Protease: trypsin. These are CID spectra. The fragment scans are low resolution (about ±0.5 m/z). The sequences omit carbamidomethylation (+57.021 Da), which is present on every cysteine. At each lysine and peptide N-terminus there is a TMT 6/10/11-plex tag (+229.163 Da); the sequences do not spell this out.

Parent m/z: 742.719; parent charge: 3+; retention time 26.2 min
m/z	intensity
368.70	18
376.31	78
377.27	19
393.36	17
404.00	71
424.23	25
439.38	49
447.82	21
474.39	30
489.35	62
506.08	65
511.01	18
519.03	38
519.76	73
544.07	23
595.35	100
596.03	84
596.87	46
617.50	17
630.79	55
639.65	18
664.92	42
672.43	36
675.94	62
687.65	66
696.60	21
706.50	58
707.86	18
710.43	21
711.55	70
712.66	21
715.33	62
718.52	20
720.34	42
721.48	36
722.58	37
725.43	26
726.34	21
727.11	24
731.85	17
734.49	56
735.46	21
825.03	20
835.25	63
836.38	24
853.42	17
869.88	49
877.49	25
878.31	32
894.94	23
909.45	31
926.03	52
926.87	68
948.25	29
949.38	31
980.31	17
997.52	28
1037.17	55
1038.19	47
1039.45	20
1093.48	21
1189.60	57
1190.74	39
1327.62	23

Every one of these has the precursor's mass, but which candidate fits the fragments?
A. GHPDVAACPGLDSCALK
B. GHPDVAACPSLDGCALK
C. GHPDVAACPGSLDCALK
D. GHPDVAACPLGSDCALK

C

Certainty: 0.99
Peak assignments:
* 376.31 = y(1)
* 377.27 = y(1) 13C
* 404.00 = b(6)(2+)
* 424.23 = b(2)
* 439.38 = b(7)(2+)
* 489.35 = y(2)
* 519.03 = b(8)(2+)
* 595.35 = y(9)(2+)
* 639.65 = b(11)(2+)
* 696.60 = b(12)(2+)
* 720.34 = y(4)
* 825.03 = b(14)-18(2+)
* 835.25 = y(5)
* 836.38 = y(5) 13C
* 853.42 = y(14)(2+)
* 869.88 = b(15)(2+)
* 877.49 = b(7)
* 926.03 = b(16)(2+)
* 948.25 = y(6)
* 1189.60 = y(9)
* 1190.74 = y(9) 13C